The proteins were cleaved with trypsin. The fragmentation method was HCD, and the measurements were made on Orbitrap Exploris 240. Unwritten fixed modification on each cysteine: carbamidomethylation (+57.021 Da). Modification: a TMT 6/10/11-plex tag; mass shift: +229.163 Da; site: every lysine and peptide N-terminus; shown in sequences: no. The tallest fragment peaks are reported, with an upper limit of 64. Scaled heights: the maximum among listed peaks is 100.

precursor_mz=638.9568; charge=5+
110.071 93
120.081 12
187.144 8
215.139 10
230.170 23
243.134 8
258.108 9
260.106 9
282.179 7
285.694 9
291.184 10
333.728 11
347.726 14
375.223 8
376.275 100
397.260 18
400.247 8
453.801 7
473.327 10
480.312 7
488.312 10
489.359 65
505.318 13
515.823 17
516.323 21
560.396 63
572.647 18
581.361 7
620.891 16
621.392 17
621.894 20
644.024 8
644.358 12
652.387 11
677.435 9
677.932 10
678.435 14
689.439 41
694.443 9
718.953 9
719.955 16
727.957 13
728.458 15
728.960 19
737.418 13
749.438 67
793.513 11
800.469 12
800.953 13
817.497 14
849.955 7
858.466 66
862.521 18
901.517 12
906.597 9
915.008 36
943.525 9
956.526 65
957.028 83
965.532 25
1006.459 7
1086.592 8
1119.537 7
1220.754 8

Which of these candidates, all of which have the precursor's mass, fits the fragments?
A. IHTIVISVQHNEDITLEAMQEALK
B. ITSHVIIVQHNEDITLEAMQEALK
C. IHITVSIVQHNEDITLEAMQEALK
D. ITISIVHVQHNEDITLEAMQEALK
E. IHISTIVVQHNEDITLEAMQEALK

Option A. Count of matched b and y ions: 22 for A, 13 for B, 18 for C, 13 for D and 14 for E.

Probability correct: 0.99
Peak labels:
110.071  immonium H
187.144  TI-CO internal
215.139  TI internal
230.170  intact tag
243.134  LE internal
258.108  QE internal
260.106  MQ internal
282.179  b3-H2O++
291.184  b3++
347.726  b4++
376.275  y1
397.260  b5++
400.247  y5-H2O++
453.801  b6++
480.312  b2
488.312  b7-H2O++
489.359  y2
560.396  y3
572.647  b13+++
581.361  b3
644.024  b15+++
644.358  b15+++ M+1
689.439  y4
694.443  b4
793.513  b5
800.469  y5-NH3
800.953  b12++
817.497  y5
849.955  b13-NH3++
858.466  b13++
906.597  b6
915.008  b14++
956.526  b15-H2O++
957.028  b15-H2O++ M+1
965.532  b15++
1086.592  b17++
1220.754  b9